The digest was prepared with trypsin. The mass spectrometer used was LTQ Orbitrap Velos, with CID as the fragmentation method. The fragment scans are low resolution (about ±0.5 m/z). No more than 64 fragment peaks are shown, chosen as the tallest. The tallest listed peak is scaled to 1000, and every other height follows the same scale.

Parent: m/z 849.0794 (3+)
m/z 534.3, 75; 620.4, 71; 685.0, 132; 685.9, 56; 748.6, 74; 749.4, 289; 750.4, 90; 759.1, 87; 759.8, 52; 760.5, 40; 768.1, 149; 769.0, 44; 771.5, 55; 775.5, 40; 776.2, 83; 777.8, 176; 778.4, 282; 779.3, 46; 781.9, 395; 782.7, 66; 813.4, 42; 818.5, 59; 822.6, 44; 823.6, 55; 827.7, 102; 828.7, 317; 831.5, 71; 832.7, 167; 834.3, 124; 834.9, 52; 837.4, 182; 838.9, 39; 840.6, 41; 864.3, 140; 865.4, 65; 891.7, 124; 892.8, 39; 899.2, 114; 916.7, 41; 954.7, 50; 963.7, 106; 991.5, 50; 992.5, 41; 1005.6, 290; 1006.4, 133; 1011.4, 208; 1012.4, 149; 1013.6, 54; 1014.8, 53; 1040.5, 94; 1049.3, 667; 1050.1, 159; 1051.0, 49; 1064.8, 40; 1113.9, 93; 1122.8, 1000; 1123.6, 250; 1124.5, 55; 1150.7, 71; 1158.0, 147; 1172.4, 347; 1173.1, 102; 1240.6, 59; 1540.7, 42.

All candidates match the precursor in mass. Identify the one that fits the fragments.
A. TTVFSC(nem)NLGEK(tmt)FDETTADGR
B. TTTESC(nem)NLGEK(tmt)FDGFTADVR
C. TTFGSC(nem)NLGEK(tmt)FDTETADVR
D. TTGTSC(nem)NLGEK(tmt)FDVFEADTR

It's A: TTVFSC(nem)NLGEK(tmt)FDETTADGR. Matched b and y ions by option: 19 for A, 6 for B, 3 for C and 3 for D.

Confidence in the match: 99%
Marked peaks:
- y6+, 620.4
- y10++, 685.0
- y7+ or y11++, 749.4
- b11-H2O++, 759.1
- b11++, 768.1
- y12++, 777.8
- y18+++, 781.9
- b12-H2O++, 832.7
- y13++, 834.3
- y8+, 864.3
- y8+ iso1, 865.4
- y14++, 891.7
- b13++, 899.2
- b14++, 963.7
- b8+, 991.5
- y9+, 1011.4
- y9+ iso1, 1012.4
- y16++, 1049.3
- b16++, 1064.8
- y17++, 1122.8
- b18++, 1158.0
- y18++, 1172.4